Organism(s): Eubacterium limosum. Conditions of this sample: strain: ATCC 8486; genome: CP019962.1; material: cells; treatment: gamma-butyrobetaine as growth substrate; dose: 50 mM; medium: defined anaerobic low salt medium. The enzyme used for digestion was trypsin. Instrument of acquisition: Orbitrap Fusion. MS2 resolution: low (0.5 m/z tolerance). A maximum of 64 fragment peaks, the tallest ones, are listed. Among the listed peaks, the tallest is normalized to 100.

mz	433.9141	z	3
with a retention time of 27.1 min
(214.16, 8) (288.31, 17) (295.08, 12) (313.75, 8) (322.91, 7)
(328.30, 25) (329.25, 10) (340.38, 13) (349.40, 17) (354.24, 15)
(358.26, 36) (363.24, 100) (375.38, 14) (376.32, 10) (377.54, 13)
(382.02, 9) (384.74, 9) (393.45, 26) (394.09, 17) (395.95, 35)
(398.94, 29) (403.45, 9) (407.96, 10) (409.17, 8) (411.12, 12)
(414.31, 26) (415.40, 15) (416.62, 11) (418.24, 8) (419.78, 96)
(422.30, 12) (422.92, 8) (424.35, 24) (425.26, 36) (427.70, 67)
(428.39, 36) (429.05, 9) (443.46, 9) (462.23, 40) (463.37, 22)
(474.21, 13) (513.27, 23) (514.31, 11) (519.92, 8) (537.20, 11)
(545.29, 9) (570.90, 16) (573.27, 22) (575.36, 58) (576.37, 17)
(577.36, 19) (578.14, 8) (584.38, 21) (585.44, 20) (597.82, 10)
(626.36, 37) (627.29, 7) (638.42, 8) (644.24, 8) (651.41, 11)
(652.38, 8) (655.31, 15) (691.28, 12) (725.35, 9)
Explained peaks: 375.38 -> y3+ +EVK, 462.23 -> y4+ +S, 575.36 -> y5+ +L, 626.36 -> b6+, 313.75 -> b6++, 725.35 -> b7+ +V, 363.24 -> b7++, 419.78 -> b8++ +L, 577.36 -> b11++ +SEV, 576.37 -> y5+ M+1, 627.29 -> b6+ M+1
Matches:
1) SRPVDAVLSEVK [90%]
Modified residues: none | Monoisotopic mass: 1298.7194 Da | Precursor mass error: +0.8 ppm | Explained intensity: 32% | Backbone bonds with an ion: 5 of 11 | Precursor neutral mass: 1298.720 Da